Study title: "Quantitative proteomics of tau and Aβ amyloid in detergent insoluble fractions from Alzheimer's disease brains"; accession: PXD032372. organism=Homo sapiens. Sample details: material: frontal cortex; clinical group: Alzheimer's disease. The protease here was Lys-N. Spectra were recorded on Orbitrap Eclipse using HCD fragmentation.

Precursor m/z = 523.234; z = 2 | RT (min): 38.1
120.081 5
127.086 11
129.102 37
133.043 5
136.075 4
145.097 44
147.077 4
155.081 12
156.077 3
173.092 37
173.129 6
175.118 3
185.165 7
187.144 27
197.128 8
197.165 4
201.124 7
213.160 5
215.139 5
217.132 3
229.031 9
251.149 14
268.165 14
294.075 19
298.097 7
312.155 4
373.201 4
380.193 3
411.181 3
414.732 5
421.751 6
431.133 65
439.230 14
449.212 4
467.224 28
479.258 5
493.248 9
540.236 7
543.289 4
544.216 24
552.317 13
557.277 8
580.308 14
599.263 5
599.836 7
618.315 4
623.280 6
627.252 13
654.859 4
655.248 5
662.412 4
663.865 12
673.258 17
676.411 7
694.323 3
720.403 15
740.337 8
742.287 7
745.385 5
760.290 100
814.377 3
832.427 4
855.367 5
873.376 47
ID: ATLSELHC[+57.0215]D
ID confidence: 99%
Modified residues: carbamidomethylation on C8
Formula: C42H68N12O17S
Calculated mass: 1044.4546 Da
Cleavages seen: 6 of 8
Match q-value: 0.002
From protein: Hemoglobin subunit beta (HBB, P68871)
Position in protein: 87-95
Peptide ends: one end was not made by the enzyme
Matched peaks:
  133.043 imm C(cam)
  145.097 a2
  155.081 b2-H2O
  173.092 b2
  173.129 internal LS-CO
  187.144 internal TL-CO
  197.128 internal TL-H2O
  201.124 internal LS
  215.139 internal TL
  251.149 internal LH
  268.165 b3-H2O
  294.075 y2
  298.097 internal HC[+57.0215]
  380.193 internal ELH
  411.181 internal LHC[+57.0215]
  431.133 y3
  467.224 internal SELH
  544.216 y4
  655.248 y5-H2O
  673.258 y5
  742.287 y6-H2O
  760.290 y6
  855.367 y7-H2O
  873.376 y7